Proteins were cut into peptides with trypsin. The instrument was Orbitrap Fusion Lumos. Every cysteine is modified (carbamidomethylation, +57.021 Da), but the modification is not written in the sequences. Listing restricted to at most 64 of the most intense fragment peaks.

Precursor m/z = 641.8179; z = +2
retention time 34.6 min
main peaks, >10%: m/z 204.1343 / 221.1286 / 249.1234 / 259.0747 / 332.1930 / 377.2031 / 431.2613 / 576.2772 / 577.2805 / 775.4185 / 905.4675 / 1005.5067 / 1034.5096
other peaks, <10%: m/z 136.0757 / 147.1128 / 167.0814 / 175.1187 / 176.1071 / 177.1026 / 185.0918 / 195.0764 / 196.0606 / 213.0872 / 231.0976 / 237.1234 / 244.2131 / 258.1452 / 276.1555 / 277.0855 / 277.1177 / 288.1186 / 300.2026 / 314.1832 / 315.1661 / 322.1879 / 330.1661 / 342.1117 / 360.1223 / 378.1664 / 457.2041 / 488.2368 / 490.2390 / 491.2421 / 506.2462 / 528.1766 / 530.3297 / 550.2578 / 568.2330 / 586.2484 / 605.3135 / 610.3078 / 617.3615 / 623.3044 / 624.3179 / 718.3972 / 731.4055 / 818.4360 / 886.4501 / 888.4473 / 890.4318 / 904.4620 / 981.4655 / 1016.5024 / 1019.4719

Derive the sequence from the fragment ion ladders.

At charge 2+, a precursor m/z of 641.8179 gives a neutral mass of 1281.621 Da.

y ions in order from the C-terminus, measured from water plus a proton (19.018):
y1 147.1128: +128.0950 = K
y2 204.1343: +57.0215 = G
y3 332.1930: +128.0587 = Q
y4 431.2613: +99.0683 = V
y5 530.3297: +99.0684 = V
y6 617.3615: +87.0318 = S
y7 731.4055: +114.0440 = N
y8 818.4360: +87.0305 = S
y9 905.4675: +87.0315 = S
y10 1034.5096: +129.0421 = E
Subtract the last y ion from the whole peptide (MH+): 248.12 = a gap that may be F + T (this step gives no order)

The b ions, taken from the N-terminus, build up from a proton (1.007):
b2 249.1234: +248.1161 = a gap that may be F + T (this step gives no order)
b3 378.1664: +129.0430 = E

Combined: <248.1161>ESSNSVVQGK. These steps give only the mass of each gap.

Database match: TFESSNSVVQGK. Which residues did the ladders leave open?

248.1161 Da is TF, whose residues add up to 248.116.
Calculated mass 1281.620 Da; observed 1281.621 Da.

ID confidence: near certain
Peaks accounted for: 147.11 is y1, 204.13 is y2, 332.19 is y3, 431.26 is y4, 530.33 is y5, 617.36 is y6, 731.41 is y7, 818.44 is y8, 905.47 is y9, 1034.51 is y10, 249.12 is b2, 378.17 is b3, 314.18 is y3-H2O, 315.17 is y3-NH3, 888.45 is y9-NH3, 1016.50 is y10-H2O, 221.13 is a2, 277.12 is internal FE